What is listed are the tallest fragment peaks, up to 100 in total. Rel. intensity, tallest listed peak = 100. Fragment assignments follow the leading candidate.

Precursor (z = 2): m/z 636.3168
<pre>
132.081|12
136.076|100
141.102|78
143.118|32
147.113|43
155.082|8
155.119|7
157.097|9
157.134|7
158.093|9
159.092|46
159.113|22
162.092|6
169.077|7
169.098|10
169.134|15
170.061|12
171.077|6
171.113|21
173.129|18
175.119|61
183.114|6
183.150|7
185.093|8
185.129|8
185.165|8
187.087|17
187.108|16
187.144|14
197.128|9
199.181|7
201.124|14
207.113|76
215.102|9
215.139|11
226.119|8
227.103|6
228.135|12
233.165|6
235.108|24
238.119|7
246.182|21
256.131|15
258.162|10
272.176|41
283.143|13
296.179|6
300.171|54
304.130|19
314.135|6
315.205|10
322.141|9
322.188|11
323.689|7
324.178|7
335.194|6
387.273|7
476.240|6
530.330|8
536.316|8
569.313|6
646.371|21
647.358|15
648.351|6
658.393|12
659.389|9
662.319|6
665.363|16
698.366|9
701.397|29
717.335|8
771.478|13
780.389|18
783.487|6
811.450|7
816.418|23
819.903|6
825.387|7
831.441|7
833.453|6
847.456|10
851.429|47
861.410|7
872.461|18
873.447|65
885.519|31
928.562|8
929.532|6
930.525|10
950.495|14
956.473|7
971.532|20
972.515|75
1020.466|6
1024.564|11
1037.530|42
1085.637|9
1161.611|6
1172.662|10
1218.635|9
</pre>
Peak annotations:
- y1, 175.12
- y2, 322.19
- y4, 536.32
- y5, 665.36
- y6, 780.39
- y7, 851.43
- y8, 950.50
- y9, 1037.53
- b2, 235.11
- b3, 322.14
- y1-NH3, 158.09
- y5-H2O, 647.36
- y5-H2O 2+, 324.18
- b3-H2O, 304.13
- a2, 207.11
Interpretation: SFSVADETLFR
Certainty: very high
Modifications: none
Theoretical neutral mass: 1270.6194 Da
Intensity explained: 22%
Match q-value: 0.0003

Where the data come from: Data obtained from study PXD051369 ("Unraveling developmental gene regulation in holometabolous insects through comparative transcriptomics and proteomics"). The analysed material came from Bombyx mori. Sample details: material: whole animal; time: egg, freshly laid (white); stage: egg. The digest was prepared with trypsin. Tandem mass spectra were obtained on Orbitrap Exploris 480 by means of HCD fragmentation.